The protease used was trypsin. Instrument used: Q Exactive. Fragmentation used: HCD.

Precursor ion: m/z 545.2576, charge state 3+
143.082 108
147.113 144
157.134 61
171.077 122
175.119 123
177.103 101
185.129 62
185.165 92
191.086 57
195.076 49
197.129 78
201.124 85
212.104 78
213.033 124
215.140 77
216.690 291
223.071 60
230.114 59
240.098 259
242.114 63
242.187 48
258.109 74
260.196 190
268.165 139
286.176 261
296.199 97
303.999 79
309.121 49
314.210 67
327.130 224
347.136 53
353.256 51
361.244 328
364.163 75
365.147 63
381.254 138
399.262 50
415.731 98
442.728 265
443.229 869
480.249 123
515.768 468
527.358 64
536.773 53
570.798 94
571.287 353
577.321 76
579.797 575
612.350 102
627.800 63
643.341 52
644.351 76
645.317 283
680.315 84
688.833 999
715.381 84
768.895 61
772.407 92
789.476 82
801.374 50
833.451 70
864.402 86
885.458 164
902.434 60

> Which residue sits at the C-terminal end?
R (arginine).

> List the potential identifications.
- EQSMQAELERQER - very high, 99%

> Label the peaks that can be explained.
mz,ion
175.119,y1
415.731,y6^2
480.249,y7^2
515.768,y8^2
579.797,y9^2
645.317,y10^2
688.833,y11^2
258.109,b2
680.315,y11-NH3^2
240.098,b2-H2O
327.130,b3-H2O
230.114,a2
347.136,int(QSM)

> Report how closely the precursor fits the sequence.
That is an error of -1.0 ppm, since the calculated m/z is 545.2581.

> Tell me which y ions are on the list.
y1, y6, y7, y8, y9, y10 and y11.

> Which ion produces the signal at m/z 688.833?
The peak at m/z 688.833 belongs to y11^2, i.e. the last 11 residues (SMQAELERQER), charge 2+.